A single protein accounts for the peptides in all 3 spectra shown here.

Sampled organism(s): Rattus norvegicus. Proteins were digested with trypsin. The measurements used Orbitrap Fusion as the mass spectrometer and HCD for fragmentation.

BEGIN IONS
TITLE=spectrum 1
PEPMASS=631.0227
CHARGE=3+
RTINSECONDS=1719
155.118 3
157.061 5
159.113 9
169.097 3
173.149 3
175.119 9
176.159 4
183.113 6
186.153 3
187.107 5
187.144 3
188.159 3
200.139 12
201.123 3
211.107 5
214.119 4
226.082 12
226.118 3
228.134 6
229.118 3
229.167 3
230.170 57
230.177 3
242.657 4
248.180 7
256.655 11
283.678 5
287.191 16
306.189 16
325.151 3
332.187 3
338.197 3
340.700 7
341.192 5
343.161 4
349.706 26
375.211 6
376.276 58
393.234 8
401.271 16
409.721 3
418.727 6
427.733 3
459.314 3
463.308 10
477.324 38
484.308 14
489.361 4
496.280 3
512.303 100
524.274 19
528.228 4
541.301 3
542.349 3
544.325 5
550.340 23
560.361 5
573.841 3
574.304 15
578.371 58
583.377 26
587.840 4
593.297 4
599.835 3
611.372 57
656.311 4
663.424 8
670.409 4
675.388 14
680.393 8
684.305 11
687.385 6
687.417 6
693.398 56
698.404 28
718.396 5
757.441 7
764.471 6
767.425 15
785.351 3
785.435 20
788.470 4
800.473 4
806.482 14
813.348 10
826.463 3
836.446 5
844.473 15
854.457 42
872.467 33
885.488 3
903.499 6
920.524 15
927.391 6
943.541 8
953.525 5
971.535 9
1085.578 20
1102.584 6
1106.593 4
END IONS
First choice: (+229.16)-GPQVSSSVNLDTTK(+229.16)
Assignment confidence: 99%
Peaks accounted for:
159.113 → internal VS-CO
169.097 → internal VS-H2O
187.107 → internal VS
200.139 → internal QV-CO
201.123 → internal LD-CO
214.119 → internal VN
226.118 → internal PQ
228.134 → internal QV
229.118 → internal LD
230.170 → cleaved tag
287.191 → b1
338.197 → y4-H2O++
343.161 → internal NLD
376.276 → y1
459.314 → y2-H2O
477.324 → y2
484.308 → a3
512.303 → b3
560.361 → y3-H2O
578.371 → y3
583.377 → a4
611.372 → b4
670.409 → a5
675.388 → y4-H2O
680.393 → b5-H2O
693.398 → y4
698.404 → b5
757.441 → a6
767.425 → b6-H2O
785.435 → b6
788.470 → y5-H2O
806.482 → y5
844.473 → a7
854.457 → b7-H2O
872.467 → b7
903.499 → y6-NH3
920.524 → y6
943.541 → a8
953.525 → b8-H2O
971.535 → b8
1085.578 → b9
Probable second peptide in the scan: (+229.16)-SAADLISQAR (2+, m/z 630.86): y1 175.119, b4 574.304, b5 687.385, y6 687.417, b6 800.473

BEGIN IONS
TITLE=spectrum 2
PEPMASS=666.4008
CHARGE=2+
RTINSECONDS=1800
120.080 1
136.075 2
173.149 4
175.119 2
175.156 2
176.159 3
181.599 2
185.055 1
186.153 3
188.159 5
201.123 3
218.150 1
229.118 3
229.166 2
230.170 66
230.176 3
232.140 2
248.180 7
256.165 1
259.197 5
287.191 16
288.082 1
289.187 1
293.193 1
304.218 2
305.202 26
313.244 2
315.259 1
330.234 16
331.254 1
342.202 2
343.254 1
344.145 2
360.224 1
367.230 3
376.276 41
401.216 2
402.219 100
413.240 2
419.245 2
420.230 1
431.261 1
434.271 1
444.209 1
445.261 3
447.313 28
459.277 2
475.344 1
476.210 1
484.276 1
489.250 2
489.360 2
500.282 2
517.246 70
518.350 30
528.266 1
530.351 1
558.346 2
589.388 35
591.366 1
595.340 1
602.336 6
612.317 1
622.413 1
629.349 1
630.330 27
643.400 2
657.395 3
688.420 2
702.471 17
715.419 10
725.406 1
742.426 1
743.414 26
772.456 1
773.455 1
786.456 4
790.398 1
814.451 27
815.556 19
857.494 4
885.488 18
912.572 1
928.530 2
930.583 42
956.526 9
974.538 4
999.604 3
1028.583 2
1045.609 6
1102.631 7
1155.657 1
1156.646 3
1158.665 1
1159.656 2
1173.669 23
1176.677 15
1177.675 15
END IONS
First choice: (+229.16)-GDISLSGPK(+229.16)
Assignment confidence: 95%
Peaks accounted for:
230.170 → cleaved tag
259.197 → a1
287.191 → b1
376.276 → y1
402.219 → b2
530.351 → y3
602.336 → b4
657.395 → precursor-H2O++
715.419 → b5
912.572 → y7-H2O
928.530 → a8
930.583 → y7
956.526 → b8
1028.583 → y8-NH3
1045.609 → y8

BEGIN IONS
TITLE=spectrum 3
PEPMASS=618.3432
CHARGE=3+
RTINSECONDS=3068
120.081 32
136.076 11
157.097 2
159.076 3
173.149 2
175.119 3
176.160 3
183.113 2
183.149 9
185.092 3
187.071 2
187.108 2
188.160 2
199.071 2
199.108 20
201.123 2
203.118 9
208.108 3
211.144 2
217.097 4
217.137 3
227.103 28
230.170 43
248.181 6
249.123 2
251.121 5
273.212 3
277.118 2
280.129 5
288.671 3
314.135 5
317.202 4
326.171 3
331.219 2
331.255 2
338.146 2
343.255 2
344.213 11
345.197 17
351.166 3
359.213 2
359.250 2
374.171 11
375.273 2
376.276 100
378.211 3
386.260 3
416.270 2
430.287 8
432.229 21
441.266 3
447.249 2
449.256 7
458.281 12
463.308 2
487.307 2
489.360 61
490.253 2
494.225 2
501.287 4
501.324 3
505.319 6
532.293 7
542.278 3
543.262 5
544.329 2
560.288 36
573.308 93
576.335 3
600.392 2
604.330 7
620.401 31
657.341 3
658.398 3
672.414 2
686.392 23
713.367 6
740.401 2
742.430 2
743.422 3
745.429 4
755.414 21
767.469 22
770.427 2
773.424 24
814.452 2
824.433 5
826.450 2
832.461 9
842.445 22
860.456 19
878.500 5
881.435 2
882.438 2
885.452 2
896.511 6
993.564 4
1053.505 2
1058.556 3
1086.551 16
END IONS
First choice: (+229.16)-DIDISSPEFMIK(+229.16)
Assignment confidence: 99%
Peaks accounted for:
120.081 → imm. F
157.097 → internal SP-CO
183.113 → internal IS-H2O
185.092 → internal SP
199.108 → internal PE-CO
201.123 → internal IS
227.103 → internal PE
230.170 → cleaved tag
249.123 → internal EF-CO
277.118 → internal EF
314.135 → internal SPE
317.202 → a1
345.197 → b1
359.250 → y1-NH3
374.171 → internal PEF
376.276 → y1
430.287 → a2
458.281 → b2
489.360 → y2
532.293 → y7-NH3++
573.308 → b3
620.401 → y3
658.398 → a4
686.392 → b4
745.429 → a5
755.414 → b5-H2O
767.469 → y4
773.424 → b5
832.461 → a6
842.445 → b6-H2O
860.456 → b6
878.500 → y5-H2O
896.511 → y5
993.564 → y6
1058.556 → a8
1086.551 → b8

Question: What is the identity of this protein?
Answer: AHNAK nucleoprotein (Ahnak, A0ABK0LFP9).